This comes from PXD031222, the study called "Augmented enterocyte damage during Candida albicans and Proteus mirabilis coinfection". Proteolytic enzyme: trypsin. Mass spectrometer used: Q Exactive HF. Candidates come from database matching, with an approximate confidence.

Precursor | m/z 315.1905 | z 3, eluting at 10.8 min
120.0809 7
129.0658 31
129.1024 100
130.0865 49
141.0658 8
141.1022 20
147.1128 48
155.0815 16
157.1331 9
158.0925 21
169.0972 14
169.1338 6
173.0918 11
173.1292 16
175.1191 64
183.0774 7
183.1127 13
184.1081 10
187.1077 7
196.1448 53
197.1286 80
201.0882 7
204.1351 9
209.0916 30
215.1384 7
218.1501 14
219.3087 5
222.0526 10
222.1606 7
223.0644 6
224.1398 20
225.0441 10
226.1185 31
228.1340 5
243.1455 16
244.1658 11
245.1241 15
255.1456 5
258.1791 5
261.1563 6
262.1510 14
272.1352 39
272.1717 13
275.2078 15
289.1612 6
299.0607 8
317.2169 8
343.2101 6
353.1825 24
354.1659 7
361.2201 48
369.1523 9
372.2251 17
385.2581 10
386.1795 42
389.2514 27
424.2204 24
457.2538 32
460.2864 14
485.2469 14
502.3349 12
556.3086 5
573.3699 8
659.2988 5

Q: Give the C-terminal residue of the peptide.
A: The residue is lysine (K).

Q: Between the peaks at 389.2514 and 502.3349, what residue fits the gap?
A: Subtraction gives 113.0835, which matches the residue mass of leucine or isoleucine (L/I) (113.0841).

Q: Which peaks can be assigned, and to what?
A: 147.1128: y1 +K, 275.2078: y2 +K, 389.2514: y3 +N, 502.3349: y4 +L, 573.3699: y5 +A, 129.1024: y1-H2O, 130.0865: y1-NH3, 258.1791: y2-NH3, 372.2251: y3-NH3, 224.1398: b2-H2O, 353.1825: b3-H2O, 354.1659: b3-NH3, 424.2204: b4-H2O

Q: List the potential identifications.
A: QIEALNKK, probability 99%

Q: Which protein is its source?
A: Aconitate hydratase B (acnB, B4F0Y3, Proteus mirabilis), residues 222 to 229.